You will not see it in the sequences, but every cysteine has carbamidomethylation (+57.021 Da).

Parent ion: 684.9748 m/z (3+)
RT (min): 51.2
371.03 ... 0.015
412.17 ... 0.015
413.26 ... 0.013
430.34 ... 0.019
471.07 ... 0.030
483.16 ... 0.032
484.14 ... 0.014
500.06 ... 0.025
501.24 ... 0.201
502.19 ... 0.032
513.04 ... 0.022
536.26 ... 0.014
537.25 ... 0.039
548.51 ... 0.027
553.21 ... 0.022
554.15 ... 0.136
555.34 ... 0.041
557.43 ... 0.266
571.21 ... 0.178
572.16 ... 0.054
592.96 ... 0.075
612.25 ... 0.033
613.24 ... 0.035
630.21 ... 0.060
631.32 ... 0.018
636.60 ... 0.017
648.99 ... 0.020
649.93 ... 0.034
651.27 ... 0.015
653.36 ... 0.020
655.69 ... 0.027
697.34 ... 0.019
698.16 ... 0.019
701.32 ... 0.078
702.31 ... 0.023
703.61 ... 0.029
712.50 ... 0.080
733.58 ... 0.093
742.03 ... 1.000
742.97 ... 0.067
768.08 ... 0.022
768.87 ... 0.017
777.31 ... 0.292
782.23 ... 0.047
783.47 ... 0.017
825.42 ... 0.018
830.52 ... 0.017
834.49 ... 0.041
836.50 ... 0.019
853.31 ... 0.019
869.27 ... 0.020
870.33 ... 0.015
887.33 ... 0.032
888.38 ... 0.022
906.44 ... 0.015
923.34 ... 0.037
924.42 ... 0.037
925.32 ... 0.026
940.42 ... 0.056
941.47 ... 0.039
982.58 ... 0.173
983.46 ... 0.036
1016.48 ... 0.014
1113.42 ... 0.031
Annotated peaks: y15++ at 742.03; y16++ or b16++ at 777.31; y11++ at 557.43; y5 at 501.24; b6 at 571.21; b20++ at 982.58; b6-NH3 at 554.15; y15-NH3++ at 733.58; b15++ at 712.50; y7 at 701.32; y12++ at 592.96; y6 at 630.21; b10 at 940.42; b6 M+1 at 572.16; y17++ at 834.49; b6-NH3 M+1 at 555.34; b10 M+1 at 941.47; b10-NH3 at 923.34; y6-NH3 at 613.24; y13++ at 649.93; y9 at 887.33; y5 M+1 at 502.19; y11 at 1113.42; y7 M+1 at 702.31; b6-H2O at 553.21; y9 M+1 at 888.38; b9 at 869.27; y6 M+1 at 631.32; y10 at 1016.48
Best hit: GAQENAPSNAPEGEAEPKADA
Confidence: 0.99
Runners-up: none found
Modifications: none
Calculated monoisotopic mass: 2051.9032 Da
Precursor error: -0.3 ppm
Share of listed intensity explained: 79%
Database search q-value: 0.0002
Neutral mass: 2051.903 Da

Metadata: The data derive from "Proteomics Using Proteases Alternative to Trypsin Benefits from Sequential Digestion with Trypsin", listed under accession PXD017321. In terms of species, the sample is from Schizosaccharomyces pombe OY26. Sample conditions: strain: oy26; material: whole cell lysate; extract: in-gel digest with GluC. Proteins were digested with Glu-C. Instrument used: LTQ Orbitrap Elite. Fragmentation used: CID. Fragment tolerance: 0.5 m/z.